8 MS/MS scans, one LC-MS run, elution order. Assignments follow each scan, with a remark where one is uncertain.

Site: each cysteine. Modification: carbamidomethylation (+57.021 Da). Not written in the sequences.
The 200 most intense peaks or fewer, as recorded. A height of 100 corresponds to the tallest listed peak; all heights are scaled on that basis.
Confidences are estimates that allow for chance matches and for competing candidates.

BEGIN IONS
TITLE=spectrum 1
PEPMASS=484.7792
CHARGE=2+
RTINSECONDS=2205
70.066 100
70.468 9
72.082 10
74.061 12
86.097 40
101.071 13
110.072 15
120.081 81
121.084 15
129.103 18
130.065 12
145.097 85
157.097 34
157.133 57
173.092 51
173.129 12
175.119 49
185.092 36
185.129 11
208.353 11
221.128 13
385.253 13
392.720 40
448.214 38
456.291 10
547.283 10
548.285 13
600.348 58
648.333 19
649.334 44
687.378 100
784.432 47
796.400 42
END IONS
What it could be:
1. ALPSGSAPLR	high
Theoretical neutral mass: 967.5451 Da
Residues whose order the peaks leave open: A1-L2, G5-S6, P8-L9
Labelled peaks: imm(P) = 70.066; imm(L/I) = 86.097; int PS-CO = 157.097; a2 = 157.133; y1 = 175.119; int PS = 185.092; b2 = 185.129; y3 = 385.253; y8^2 = 392.720; y4 = 456.291; y6 = 600.348; y7 = 687.378; y8 = 784.432

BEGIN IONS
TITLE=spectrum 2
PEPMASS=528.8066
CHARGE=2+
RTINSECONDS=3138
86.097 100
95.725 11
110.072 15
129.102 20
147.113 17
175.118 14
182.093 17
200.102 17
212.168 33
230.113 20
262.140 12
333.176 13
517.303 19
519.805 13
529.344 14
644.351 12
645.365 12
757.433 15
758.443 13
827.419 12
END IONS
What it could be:
1. QAVIQALADK	high
Theoretical neutral mass: 1055.5975 Da
Residues whose order the peaks leave open: Q1-A2, V3-I4, A6-L7
Labelled peaks: imm(L/I) = 86.097; y1-H2O = 129.102; y1 = 147.113; b2-H2O = 182.093; b2 = 200.102; y2 = 262.140; y3 = 333.176; y5 = 517.303; precursor-H2O^2 = 519.805; y6 = 645.365

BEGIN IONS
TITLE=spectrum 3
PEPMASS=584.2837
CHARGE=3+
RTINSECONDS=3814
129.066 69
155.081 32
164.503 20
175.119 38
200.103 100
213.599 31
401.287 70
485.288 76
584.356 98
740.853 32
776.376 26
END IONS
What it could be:
1. AGAAGATSDDRFDDLIR	fairly high
Theoretical neutral mass: 1749.8282 Da
Residues whose order the peaks leave open: A1-G2, G5-D14
Labelled peaks: b2 = 129.066; y1 = 175.119; b3 = 200.103; y3 = 401.287; y13^2 = 740.853; y14^2 = 776.376

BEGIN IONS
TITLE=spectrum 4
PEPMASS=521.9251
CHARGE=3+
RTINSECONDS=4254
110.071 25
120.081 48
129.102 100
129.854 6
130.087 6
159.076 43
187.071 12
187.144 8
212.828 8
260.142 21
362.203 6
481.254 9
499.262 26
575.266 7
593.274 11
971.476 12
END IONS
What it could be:
1. DAMKFPDFIHSQK	fairly high
Theoretical neutral mass: 1562.7551 Da
Protein: Catalase (NMQ05_17620, A0ACD4B5A3)
Residues whose order the peaks leave open: D1-A2, M3-F5, P6-I9, S11-K13
Labelled peaks: imm(H) = 110.071; imm(F) = 120.081; y1-H2O = 129.102; y1-NH3 = 130.087; a2 = 159.076; b2 = 187.071; int MK = 260.142; y3 = 362.203; y4-H2O = 481.254; y4 = 499.262; b5-H2O = 575.266; b5 = 593.274

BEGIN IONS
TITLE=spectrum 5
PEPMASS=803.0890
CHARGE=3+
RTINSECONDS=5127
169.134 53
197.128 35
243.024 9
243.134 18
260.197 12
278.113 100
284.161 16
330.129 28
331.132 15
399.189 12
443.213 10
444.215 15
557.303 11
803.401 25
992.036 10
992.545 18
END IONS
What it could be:
1. GGYFPVSPVDKTADLRDDITLK	low
Labelled peaks: y2 = 260.197; b3 = 278.113; int PVS = 284.161; int SPVD = 399.189; y18^2 = 992.036; y18^2 iso1 = 992.545

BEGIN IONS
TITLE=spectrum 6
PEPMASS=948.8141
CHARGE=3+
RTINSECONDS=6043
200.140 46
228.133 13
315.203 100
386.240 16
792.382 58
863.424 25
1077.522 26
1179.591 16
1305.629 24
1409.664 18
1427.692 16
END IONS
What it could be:
1. QVIGDADRLEVTELDLDVAGDAYAPAK	fairly high
Theoretical neutral mass: 2843.4189 Da
Residues whose order the peaks leave open: Q1-V2, I3-L14, D15-L16, D17-V18, G20-Y23, P25-K27
Labelled peaks: a2 = 200.140; b2 = 228.133; y3 = 315.203; y4 = 386.240; y8 = 792.382; y9 = 863.424; y11 = 1077.522; b11-NH3 = 1179.591; y13 = 1305.629

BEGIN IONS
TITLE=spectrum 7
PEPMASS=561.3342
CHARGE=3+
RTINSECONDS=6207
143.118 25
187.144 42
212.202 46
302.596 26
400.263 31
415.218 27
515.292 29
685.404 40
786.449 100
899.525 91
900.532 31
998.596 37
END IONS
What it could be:
1. VGIDSVLVLTGIDRPK	fairly high
Theoretical neutral mass: 1680.9774 Da
Residues whose order the peaks leave open: V1-L7, G11-I12, R14-K16
Labelled peaks: y3 = 400.263; int IDSV = 415.218; y4 = 515.292; y6 = 685.404; y7 = 786.449; y8 = 899.525; y8 iso1 = 900.532; y9 = 998.596

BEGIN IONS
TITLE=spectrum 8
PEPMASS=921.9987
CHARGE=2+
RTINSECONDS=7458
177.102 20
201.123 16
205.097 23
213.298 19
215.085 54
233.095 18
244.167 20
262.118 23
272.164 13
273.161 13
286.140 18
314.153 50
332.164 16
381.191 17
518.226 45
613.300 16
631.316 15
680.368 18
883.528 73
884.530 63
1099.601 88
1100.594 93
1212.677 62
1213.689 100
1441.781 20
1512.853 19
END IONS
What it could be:
1. MTVADIISEPLSAIGTPK	fairly high
Theoretical neutral mass: 1841.9809 Da
Residues whose order the peaks leave open: M1-T2, A4-D5, S8-E9, P10-I14, G15-T16, P17-K18
Labelled peaks: int TV = 201.123; a2 = 205.097; b2-H2O = 215.085; b2 = 233.095; y2 = 244.167; int VAD = 286.140; b3-H2O = 314.153; b3 = 332.164; b5 = 518.226; b6-H2O = 613.300; b6 = 631.316; y9 = 883.528; y9 iso1 = 884.530; y11 = 1099.601; y12 = 1212.677; b14 = 1441.781

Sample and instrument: This one is from Microbacterium sp. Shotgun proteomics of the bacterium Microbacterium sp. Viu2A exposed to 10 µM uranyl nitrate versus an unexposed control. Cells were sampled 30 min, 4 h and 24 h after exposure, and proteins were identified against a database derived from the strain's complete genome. Sample details: strain: Viu2A. The protein sample was treated with trypsin for digestion. The instrument used was Q Exactive HF.